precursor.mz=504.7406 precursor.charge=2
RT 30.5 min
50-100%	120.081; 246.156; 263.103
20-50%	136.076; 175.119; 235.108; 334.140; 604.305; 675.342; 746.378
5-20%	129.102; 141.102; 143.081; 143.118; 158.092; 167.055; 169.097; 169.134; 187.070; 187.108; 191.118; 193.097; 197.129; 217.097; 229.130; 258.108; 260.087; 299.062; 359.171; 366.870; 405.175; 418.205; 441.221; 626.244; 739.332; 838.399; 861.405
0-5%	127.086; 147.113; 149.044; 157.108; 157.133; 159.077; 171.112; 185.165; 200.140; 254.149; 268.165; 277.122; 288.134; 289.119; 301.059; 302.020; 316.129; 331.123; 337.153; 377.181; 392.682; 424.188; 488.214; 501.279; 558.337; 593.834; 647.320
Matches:
  FDAAVSGDAR - confident, 99%
Mods: none
Elemental formula: C42H65N13O16
Monoisotopic mass: 1007.4672 Da
Mass error: -0.6 ppm
Matched intensity: 70%
Backbone bonds with an ion: 7 of 9
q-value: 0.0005
Source protein: cGMP-dependent protein kinase (PTSG_10105, F2UPI0)
Position in protein: 669-678
Residues the ladder does not order: V5-S6, G7-D8
Peak identities: 120.081 immonium F | 143.081 internal AA | 143.118 internal AV-CO | 157.108 y1-H2O | 158.092 y1-NH3 | 159.077 internal DA-CO | 169.097 internal VS-H2O | 171.112 internal AV | 175.119 y1 | 187.070 internal DA | 187.108 internal VS | 229.130 y2-NH3 | 235.108 a2 | 246.156 y2 | 258.108 internal DAA | 260.087 internal SGD | 263.103 b2 | 316.129 b3-H2O | 331.123 internal SGDA | 334.140 b3 | 377.181 a4 | 405.175 b4 | 418.205 y4 | 488.214 y5-NH3 | 604.305 y6 | 675.342 y7 | 746.378 y8 | 861.405 y9

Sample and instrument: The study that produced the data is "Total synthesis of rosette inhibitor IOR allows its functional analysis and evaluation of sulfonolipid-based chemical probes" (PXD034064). Proteolytic enzyme: trypsin.